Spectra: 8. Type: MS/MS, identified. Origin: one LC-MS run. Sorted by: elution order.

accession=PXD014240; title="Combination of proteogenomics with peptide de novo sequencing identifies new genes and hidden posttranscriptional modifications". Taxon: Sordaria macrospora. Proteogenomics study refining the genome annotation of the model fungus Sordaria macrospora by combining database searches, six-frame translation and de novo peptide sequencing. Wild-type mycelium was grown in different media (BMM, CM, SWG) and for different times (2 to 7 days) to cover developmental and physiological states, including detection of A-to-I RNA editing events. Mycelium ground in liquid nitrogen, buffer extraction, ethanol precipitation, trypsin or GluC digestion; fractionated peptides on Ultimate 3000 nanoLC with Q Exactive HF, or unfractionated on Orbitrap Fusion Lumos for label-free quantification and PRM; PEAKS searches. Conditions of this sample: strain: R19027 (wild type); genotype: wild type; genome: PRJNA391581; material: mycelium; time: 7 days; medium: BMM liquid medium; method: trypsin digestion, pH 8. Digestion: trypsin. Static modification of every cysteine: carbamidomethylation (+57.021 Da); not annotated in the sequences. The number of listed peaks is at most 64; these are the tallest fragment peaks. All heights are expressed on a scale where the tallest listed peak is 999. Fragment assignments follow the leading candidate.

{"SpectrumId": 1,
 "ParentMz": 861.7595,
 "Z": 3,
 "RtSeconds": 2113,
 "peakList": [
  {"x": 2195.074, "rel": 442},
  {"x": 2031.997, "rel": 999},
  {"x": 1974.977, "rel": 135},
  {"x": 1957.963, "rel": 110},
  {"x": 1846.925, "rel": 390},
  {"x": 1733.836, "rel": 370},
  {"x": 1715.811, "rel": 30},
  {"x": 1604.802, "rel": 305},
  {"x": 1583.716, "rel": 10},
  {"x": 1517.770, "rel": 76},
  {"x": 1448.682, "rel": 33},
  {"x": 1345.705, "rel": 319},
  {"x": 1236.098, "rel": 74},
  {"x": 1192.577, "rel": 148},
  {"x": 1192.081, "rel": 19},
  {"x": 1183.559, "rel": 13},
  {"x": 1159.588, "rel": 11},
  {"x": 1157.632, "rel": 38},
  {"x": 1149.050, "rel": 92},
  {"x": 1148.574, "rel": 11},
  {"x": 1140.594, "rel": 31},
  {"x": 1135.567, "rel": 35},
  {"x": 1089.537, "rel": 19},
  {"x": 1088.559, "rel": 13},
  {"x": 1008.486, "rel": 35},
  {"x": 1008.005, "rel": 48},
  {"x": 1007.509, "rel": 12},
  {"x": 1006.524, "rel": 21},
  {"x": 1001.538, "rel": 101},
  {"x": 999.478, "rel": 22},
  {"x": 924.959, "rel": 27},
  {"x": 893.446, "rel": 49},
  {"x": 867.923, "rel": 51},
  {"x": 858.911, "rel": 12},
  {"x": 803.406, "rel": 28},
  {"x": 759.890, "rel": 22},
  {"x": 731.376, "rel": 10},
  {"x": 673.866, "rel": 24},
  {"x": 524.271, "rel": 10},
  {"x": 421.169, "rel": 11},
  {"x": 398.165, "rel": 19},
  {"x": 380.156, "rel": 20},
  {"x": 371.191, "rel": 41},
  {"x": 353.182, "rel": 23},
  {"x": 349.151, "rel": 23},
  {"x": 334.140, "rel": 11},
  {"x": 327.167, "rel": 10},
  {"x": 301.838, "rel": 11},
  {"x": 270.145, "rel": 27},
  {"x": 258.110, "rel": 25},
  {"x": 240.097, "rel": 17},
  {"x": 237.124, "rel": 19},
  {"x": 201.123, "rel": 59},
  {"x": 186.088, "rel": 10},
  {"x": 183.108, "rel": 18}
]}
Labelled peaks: 1157.632 [y11]; 1345.705 [y13 +TS]; 1517.770 [y15 +GD]; 1604.802 [y16 +S]; 1733.836 [y17 +E]; 1846.925 [y18 +L]; 1974.977 [y19 +Q]; 2031.997 [y20 +G]; 2195.074 [y21 +Y]; 1148.574 [y22^2 +T]; 1192.081 [y23^2 +S]; 201.123 [b2 +LS]; 1140.594 [y11-NH3]; 1715.811 [y17-H2O]; 858.911 [y17-NH3^2]; 1957.963 [y19-NH3]; 1007.509 [y20-H2O^2]; 1008.005 [y20-NH3^2]; 1089.537 [y21-NH3^2]; 1183.559 [y23-NH3^2]; 270.145 [b3-H2O]; 371.191 [b4-H2O]; 186.088 [int GQ]; 327.167 [int PTQ]; 349.151 [int YGQ]
First choice: LSSTYGQLESGDTSPTQSGAVVSRR
Confidence: 0.90
PTMs: none
Species: Sordaria macrospora
Residues the ladder does not order: L1-S2, G11-D12, T13-S14, P15-R25

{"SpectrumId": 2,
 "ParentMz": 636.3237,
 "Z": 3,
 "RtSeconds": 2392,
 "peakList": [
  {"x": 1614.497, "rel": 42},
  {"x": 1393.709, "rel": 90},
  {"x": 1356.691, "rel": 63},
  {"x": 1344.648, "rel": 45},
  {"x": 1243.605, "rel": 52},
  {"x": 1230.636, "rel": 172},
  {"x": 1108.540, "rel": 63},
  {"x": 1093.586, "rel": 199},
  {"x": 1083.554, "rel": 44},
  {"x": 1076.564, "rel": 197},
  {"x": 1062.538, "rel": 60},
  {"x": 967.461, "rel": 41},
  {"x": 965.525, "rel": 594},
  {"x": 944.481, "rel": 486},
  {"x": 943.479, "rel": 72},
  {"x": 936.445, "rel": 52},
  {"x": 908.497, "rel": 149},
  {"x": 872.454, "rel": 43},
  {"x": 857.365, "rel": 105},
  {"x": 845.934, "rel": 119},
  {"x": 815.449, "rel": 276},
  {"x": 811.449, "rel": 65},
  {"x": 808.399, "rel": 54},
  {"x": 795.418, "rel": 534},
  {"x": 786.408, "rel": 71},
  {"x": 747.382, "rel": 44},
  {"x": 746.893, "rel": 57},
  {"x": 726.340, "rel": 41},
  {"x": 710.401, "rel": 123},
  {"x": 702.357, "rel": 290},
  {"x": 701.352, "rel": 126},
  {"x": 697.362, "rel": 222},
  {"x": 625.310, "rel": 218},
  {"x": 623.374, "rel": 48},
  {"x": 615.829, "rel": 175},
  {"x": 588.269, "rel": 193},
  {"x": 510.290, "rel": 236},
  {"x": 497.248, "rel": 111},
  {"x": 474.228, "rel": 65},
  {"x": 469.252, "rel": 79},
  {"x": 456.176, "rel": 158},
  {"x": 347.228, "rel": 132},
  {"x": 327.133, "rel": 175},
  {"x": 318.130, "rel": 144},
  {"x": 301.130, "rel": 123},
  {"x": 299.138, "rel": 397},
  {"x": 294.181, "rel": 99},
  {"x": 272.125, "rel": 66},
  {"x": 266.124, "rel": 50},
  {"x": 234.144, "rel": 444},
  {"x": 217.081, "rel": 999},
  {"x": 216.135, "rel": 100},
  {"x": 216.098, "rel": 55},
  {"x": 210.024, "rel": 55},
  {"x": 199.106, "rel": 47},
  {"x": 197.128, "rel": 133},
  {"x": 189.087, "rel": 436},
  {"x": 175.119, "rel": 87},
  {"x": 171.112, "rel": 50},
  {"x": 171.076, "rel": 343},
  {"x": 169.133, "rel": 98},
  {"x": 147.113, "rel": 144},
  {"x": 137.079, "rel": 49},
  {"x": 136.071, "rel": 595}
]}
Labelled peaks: 147.113 [y1 +K]; 234.144 [y2 +S]; 347.228 [y3 +L]; 510.290 [y4 +Y]; 623.374 [y5 +I]; 710.401 [y6 +S]; 811.449 [y7 +T]; 908.497 [y8 +P]; 965.525 [y9 +G]; 1093.586 [y10 +Q]; 1230.636 [y11 +H]; 615.829 [y11^2]; 1393.709 [y12 +Y]; 697.362 [y12^2]; 746.893 [y13^2 +V]; 795.418 [y14^2 +P]; 845.934 [y15^2 +T]; 217.081 [b2 +TD]; 318.130 [b3 +T]; 216.135 [y2-H2O]; 1076.564 [y10-NH3]; 786.408 [y14-H2O^2]; 189.087 [a2]; 169.133 [int PV-CO]; 171.112 [int TP-CO]; 197.128 [int PV]; 199.106 [int TP]; 266.124 [int HQ]; 301.130 [int YH]; 497.248 [int PVYH]; 625.310 [int PVYHQ]
First choice: TDTPVYHQGPTSIYLSK
Confidence: 0.99
PTMs: none
Species: Sordaria macrospora
Residues the ladder does not order: T1-D2

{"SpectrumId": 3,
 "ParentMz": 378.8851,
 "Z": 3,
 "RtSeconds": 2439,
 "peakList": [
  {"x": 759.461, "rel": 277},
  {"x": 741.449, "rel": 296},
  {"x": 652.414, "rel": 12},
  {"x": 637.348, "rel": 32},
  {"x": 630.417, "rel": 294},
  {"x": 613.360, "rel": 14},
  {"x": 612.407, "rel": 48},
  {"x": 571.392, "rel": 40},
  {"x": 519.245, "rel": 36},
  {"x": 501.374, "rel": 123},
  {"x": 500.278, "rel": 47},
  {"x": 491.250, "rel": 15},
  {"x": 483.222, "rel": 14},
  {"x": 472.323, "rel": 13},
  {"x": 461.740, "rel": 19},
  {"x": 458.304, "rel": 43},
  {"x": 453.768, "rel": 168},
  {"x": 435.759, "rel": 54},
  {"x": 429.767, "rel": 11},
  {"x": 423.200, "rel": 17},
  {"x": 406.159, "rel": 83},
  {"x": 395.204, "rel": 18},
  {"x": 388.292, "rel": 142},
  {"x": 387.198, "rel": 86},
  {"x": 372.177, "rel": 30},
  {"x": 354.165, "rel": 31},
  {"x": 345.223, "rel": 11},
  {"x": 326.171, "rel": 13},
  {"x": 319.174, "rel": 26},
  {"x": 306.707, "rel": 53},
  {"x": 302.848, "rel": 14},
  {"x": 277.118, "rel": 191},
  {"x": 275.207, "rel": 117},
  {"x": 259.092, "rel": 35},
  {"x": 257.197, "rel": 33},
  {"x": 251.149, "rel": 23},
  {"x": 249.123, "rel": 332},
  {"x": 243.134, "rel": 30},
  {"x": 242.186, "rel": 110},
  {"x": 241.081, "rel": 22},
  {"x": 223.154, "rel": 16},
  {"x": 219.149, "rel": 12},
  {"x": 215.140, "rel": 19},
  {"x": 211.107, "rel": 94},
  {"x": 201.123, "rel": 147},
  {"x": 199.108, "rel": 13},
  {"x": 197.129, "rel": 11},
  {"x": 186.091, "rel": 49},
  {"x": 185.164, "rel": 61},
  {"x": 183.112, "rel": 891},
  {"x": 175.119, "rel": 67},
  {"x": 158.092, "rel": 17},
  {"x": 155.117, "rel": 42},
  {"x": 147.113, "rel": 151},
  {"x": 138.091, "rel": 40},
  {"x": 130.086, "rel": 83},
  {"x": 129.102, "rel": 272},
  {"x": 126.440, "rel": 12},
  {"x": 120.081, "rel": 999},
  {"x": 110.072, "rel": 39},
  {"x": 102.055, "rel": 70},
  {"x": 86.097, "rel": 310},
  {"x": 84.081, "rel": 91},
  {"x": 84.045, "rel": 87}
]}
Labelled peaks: 147.113 [y1 +K]; 275.207 [y2 +K]; 388.292 [y3 +L]; 501.374 [y4 +I]; 630.417 [y5 +E]; 759.461 [y6 +E]; 453.768 [y7^2 +F]; 302.848 [y7^3]; 129.102 [y1-H2O]; 130.086 [y1-NH3]; 257.197 [y2-H2O]; 612.407 [y5-H2O]; 306.707 [y5-H2O^2]; 741.449 [y6-H2O]; 211.107 [b2-H2O]; 102.055 [a1]; 201.123 [a2]; 215.140 [int EI-CO]; 241.081 [int EE-H2O]; 242.186 [int LK]; 243.134 [int EI]; 249.123 [int FE-CO]; 259.092 [int EE]; 277.118 [int FE]; 354.165 [int EEI-H2O]; 372.177 [int EEI]; 406.159 [int FEE]; 519.245 [int FEEI]; 84.045 [imm E-H2O]; 84.081 [imm K-NH3]; 86.097 [imm L/I]; 120.081 [imm F]
First choice: EVFEEILKK
Confidence: 0.99
PTMs: none
Species: Sordaria macrospora
Residues the ladder does not order: E1-V2

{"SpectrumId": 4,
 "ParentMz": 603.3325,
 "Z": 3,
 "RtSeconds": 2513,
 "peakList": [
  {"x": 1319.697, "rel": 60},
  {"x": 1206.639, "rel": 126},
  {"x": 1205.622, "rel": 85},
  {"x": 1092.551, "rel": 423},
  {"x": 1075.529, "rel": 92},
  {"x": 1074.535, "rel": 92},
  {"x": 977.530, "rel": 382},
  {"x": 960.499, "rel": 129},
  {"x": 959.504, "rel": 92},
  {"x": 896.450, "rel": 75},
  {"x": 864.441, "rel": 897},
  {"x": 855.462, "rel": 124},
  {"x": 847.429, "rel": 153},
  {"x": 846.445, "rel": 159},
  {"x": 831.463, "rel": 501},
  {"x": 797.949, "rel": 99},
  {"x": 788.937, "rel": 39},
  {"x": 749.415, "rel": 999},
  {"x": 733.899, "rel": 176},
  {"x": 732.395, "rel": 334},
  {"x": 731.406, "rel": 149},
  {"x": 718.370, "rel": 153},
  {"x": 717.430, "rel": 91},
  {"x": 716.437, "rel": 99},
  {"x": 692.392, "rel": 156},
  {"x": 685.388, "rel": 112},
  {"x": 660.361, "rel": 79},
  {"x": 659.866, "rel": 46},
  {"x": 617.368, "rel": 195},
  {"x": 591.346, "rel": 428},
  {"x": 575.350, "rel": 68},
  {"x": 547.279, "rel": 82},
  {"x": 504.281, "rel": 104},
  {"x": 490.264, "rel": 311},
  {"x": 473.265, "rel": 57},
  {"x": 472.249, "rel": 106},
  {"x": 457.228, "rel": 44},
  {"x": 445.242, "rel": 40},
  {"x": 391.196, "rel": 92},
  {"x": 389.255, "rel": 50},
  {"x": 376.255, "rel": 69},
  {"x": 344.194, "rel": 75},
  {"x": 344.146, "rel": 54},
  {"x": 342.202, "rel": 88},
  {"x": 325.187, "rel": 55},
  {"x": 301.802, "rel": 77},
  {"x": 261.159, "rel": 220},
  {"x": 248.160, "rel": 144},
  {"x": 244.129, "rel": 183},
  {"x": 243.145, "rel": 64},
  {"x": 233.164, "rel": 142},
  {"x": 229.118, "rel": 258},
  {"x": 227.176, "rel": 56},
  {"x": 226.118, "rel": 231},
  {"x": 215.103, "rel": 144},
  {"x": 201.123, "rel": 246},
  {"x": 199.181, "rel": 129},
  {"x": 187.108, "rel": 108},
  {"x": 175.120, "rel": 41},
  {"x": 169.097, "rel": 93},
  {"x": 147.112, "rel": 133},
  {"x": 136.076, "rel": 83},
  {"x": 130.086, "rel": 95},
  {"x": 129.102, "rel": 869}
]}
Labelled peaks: 147.112 [y1 +K]; 248.160 [y2 +T]; 376.255 [y3 +K]; 591.346 [y5 +TN]; 692.392 [y6 +T]; 749.415 [y7 +G]; 864.441 [y8 +D]; 977.530 [y9 +L]; 1092.551 [y10 +D]; 1205.622 [y11 +I]; 659.866 [y12^2 +L]; 215.103 [b2 +VD]; 490.264 [b4 +KF]; 716.437 [b6 +LI]; 831.463 [b7 +D]; 129.102 [y1-H2O]; 130.086 [y1-NH3]; 473.265 [y4-NH3]; 731.406 [y7-H2O]; 732.395 [y7-NH3]; 846.445 [y8-H2O]; 847.429 [y8-NH3]; 959.504 [y9-H2O]; 960.499 [y9-NH3]; 1074.535 [y10-H2O]; 1075.529 [y10-NH3]; 788.937 [y14-NH3^2]; 325.187 [b3-H2O]; 472.249 [b4-H2O]; 187.108 [a2]; 199.181 [int LI-CO]; 201.123 [int ID-CO]; 227.176 [int LI]; 229.118 [int ID]; 233.164 [int FL-CO]; 243.145 [int NK]; 244.129 [int DK]; 261.159 [int FL]; 342.202 [int LID]; 344.146 [int DLD]; 344.194 [int TNK]; 389.255 [int KFL]; 391.196 [int DKF]; 445.242 [int TTNK]; 457.228 [int IDLD]; 504.281 [int DKFL]
First choice: VDKFLIDLDGTTNKTK
Confidence: 0.99
PTMs: none
Species: Sordaria macrospora
Residues the ladder does not order: V1-D2, K3-F4, T12-N13

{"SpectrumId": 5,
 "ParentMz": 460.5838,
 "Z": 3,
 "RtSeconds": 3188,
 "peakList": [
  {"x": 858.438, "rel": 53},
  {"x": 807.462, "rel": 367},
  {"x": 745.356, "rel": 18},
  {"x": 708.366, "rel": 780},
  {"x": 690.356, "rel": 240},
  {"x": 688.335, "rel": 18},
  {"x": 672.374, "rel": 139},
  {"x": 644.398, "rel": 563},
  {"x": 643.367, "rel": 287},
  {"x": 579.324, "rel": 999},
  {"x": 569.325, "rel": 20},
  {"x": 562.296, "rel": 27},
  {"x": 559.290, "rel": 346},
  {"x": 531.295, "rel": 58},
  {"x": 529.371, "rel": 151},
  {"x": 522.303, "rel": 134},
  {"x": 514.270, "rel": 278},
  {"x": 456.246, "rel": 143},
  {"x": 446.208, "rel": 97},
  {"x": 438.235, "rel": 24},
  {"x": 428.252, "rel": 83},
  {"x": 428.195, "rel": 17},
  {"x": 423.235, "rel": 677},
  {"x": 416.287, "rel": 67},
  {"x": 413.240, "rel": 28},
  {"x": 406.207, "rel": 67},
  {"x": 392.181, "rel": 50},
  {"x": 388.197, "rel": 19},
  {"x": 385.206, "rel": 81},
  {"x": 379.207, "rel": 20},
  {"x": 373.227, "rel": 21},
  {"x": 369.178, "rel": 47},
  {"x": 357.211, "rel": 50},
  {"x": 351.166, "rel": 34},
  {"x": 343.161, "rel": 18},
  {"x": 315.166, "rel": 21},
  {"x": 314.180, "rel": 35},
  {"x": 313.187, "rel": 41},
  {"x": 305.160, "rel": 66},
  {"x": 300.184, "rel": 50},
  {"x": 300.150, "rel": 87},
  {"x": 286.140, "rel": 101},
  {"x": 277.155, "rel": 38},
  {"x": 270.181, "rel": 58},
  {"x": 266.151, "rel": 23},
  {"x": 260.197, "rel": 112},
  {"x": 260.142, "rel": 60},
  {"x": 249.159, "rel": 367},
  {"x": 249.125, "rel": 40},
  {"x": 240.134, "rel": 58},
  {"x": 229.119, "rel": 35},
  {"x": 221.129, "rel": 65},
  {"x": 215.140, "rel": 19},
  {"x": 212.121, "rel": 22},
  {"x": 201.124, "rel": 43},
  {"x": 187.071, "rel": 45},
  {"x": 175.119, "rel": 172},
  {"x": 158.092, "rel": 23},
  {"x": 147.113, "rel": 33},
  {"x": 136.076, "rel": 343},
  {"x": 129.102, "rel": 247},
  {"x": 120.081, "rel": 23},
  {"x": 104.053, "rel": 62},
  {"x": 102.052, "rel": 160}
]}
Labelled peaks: 175.119 [y1 +R]; 423.235 [y3 +TF]; 212.121 [y3^2]; 522.303 [y4 +V]; 579.324 [y5 +G]; 708.366 [y6 +E]; 260.142 [b2 +MK]; 446.208 [b4 +AD]; 559.290 [b5 +L]; 672.374 [b6 +L]; 858.438 [b8 +EG]; 158.092 [y1-NH3]; 305.160 [y2-NH3]; 406.207 [y3-NH3]; 562.296 [y5-NH3]; 690.356 [y6-H2O]; 428.195 [b4-H2O]; 531.295 [a5]; 187.071 [int AD]; 201.124 [int VT]; 221.129 [int TF-CO]; 229.119 [int DL]; 249.125 [int TF]; 286.140 [int EGV]; 315.166 [int KAD]; 413.240 [int ADLL]; 428.252 [int KADL]; 104.053 [imm M]; 120.081 [imm F]
First choice: MKADLLEGVTFR
Confidence: 0.99
PTMs: none
Species: Sordaria macrospora
Residues the ladder does not order: M1-K2, A3-D4, T10-F11
Looks chimeric with: LYDLGVLK, 2+, precursor 460.78. Ions: 147.113 [y1]; 260.197 [y2]; 277.155 [b2]; 392.181 [b3]; 416.287 [y4]; 529.371 [y5]; 644.398 [y6]; 807.462 [y7]

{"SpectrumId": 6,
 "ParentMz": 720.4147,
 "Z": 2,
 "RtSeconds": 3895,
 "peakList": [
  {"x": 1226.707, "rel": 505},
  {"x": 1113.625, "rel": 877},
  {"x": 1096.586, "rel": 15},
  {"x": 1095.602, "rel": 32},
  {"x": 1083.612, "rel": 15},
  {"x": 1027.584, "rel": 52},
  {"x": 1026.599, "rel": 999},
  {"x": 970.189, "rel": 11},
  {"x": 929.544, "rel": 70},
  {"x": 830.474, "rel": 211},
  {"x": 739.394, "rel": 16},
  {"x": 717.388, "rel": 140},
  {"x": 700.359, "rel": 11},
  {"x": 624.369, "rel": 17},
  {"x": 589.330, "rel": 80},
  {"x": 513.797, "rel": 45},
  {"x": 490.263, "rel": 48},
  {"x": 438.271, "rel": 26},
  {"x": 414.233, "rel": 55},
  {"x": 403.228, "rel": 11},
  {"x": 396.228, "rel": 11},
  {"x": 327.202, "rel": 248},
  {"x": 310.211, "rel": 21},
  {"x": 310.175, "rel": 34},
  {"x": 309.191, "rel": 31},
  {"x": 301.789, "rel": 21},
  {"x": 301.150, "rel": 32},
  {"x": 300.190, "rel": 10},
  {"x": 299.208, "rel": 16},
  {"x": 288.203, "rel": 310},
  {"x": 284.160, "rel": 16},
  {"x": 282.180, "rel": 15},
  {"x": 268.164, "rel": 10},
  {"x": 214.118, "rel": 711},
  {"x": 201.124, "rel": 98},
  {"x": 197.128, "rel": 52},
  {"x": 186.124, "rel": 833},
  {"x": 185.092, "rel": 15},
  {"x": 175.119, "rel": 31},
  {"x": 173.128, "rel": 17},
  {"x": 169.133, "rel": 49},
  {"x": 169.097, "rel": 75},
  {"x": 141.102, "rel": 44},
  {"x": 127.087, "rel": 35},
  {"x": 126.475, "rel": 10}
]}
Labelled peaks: 175.119 [y1 +R]; 288.203 [y2 +L]; 403.228 [y3 +D]; 490.263 [y4 +S]; 589.330 [y5 +V]; 717.388 [y6 +Q]; 830.474 [y7 +L]; 929.544 [y8 +V]; 1026.599 [y9 +P]; 513.797 [y9^2]; 1113.625 [y10 +S]; 1226.707 [y11 +I]; 214.118 [b2 +NV]; 327.202 [b3 +I]; 414.233 [b4 +S]; 700.359 [y6-NH3]; 309.191 [b3-H2O]; 310.175 [b3-NH3]; 396.228 [b4-H2O]; 186.124 [a2]; 299.208 [a3]; 169.133 [int PV-CO]; 173.128 [int IS-CO]; 185.092 [int SP]; 197.128 [int PV]; 201.124 [int IS]; 282.180 [int VIS-H2O]; 284.160 [int SPV]; 300.190 [int VIS]; 310.211 [int PVL]; 438.271 [int PVLQ]; 624.369 [int PVLQVS]
First choice: NVISPVLQVSDLR
Confidence: 0.99
PTMs: none
Species: Sordaria macrospora
Residues the ladder does not order: N1-V2

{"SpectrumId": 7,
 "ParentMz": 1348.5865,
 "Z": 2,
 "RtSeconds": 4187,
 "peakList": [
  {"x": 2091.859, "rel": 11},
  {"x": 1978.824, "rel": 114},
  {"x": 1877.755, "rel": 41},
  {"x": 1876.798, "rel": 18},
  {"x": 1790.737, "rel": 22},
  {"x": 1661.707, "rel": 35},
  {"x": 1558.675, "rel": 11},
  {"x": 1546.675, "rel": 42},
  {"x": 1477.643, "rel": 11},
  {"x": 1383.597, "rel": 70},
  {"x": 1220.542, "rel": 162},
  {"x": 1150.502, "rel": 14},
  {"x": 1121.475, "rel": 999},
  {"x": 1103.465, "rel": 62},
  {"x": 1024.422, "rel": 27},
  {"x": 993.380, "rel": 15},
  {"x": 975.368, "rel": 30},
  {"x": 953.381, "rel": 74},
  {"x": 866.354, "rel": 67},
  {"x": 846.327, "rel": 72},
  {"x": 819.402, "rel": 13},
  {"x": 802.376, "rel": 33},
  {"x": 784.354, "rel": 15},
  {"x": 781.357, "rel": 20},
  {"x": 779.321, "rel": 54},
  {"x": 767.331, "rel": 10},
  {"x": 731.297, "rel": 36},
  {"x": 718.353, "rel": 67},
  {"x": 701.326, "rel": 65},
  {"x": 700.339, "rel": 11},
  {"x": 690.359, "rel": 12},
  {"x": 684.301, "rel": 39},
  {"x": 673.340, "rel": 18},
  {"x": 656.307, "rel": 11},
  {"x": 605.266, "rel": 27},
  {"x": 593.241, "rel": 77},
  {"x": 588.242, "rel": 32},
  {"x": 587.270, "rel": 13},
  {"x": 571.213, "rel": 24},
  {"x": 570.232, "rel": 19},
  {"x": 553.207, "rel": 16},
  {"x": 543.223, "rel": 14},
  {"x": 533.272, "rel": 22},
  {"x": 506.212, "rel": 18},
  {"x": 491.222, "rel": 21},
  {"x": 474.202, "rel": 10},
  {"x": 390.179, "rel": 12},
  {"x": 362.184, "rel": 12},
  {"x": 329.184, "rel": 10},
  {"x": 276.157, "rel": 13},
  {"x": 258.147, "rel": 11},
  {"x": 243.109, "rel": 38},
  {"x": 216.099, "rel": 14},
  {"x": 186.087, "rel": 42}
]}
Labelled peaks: 276.157 [y2 +EK]; 506.212 [y4 +DD]; 593.241 [y5 +S]; 779.321 [y6 +W]; 866.354 [y7 +S]; 953.381 [y8 +S]; 1024.422 [y9 +A]; 1121.475 [y10 +P]; 1220.542 [y11 +V]; 1383.597 [y12 +Y]; 1546.675 [y13 +Y]; 1661.707 [y14 +D]; 1790.737 [y15 +E]; 1877.755 [y16 +S]; 1978.824 [y17 +T]; 1103.465 [y19^2 +NI]; 186.087 [b2 +NA]; 243.109 [b3 +G]; 390.179 [b4 +F]; 491.222 [b5 +T]; 605.266 [b6 +N]; 718.353 [b7 +I]; 819.402 [b8 +T]; 1150.502 [b11 +SED]; 258.147 [y2-H2O]; 474.202 [b5-NH3]; 588.242 [b6-NH3]; 700.339 [b7-H2O]; 701.326 [b7-NH3]; 802.376 [b8-NH3]; 1558.675 [b14-NH3]; 362.184 [a4]; 690.359 [a7]; 216.099 [int TN]; 329.184 [int TNI]
First choice: NAGFTNITSEDYYVPASSWSDDEK
Confidence: 0.99
PTMs: none
Species: Sordaria macrospora
Residues the ladder does not order: N1-A2, E23-K24

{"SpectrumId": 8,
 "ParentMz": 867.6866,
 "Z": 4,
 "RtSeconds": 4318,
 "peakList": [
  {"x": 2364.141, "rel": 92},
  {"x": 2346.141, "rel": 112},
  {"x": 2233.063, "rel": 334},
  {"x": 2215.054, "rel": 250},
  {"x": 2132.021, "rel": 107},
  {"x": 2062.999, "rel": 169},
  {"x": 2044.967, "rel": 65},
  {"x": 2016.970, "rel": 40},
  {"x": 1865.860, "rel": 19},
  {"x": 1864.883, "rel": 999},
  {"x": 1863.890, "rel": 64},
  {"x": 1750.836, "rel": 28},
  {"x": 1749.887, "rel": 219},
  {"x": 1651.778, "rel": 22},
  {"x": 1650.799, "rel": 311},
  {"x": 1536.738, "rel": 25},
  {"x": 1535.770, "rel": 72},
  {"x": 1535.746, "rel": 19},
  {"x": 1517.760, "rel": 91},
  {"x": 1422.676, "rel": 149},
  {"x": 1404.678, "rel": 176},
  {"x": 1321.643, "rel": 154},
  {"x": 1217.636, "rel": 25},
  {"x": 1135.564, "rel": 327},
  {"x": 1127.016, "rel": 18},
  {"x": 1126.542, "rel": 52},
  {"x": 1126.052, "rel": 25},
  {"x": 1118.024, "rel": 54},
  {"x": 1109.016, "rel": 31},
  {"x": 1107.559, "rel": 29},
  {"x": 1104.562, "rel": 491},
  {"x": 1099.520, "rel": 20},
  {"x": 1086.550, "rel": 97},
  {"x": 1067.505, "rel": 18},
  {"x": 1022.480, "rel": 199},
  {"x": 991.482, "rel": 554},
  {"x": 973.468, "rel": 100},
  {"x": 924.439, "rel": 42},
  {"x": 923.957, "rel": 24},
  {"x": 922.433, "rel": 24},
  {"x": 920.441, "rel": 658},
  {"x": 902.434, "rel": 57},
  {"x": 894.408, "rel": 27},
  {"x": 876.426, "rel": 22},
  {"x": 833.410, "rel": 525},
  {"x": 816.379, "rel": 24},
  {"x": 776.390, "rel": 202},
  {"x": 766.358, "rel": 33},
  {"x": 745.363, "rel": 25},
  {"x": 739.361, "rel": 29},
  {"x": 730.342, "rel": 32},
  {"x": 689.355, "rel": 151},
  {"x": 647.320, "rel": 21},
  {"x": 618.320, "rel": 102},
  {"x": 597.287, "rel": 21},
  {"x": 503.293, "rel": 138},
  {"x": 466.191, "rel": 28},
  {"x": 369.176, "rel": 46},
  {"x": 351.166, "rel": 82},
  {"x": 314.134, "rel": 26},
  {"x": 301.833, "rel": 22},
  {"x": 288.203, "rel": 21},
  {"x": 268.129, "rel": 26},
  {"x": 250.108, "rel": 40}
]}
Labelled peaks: 288.203 [y2 +IR]; 503.293 [y4 +NT]; 618.320 [y5 +D]; 689.355 [y6 +A]; 776.390 [y7 +S]; 833.410 [y8 +G]; 920.441 [y9 +S]; 991.482 [y10 +A]; 1104.562 [y11 +L]; 1217.636 [y12 +I]; 766.358 [b7]; 894.408 [b8 +Q]; 1022.480 [b10 +GA]; 1135.564 [b11 +I]; 1321.643 [b12 +W]; 1422.676 [b13 +T]; 1535.770 [b14 +I]; 1650.799 [b15 +D]; 1749.887 [b16 +V]; 1864.883 [b17 +D]; 2062.999 [b19 +PT]; 1126.052 [b21^2 +ST]; 2364.141 [b22 +I]; 816.379 [y8-NH3]; 902.434 [y9-H2O]; 973.468 [y10-H2O]; 1086.550 [y11-H2O]; 1404.678 [b13-H2O]; 1517.760 [b14-H2O]; 923.957 [b17-H2O^2]; 924.439 [b17-NH3^2]; 2044.967 [b19-H2O]; 2132.021 [b20-H2O]; 2233.063 [b21-H2O]; 2346.141 [b22-H2O]; 314.134 [int DPT]
First choice: LGTYHGHQGAIWTIDVDPTSTILASGSADNTIR
Confidence: 0.99
PTMs: none
Species: Sordaria macrospora
Residues the ladder does not order: L1-H7, G9-A10, P18-T19, S20-T21, N30-T31, I32-R33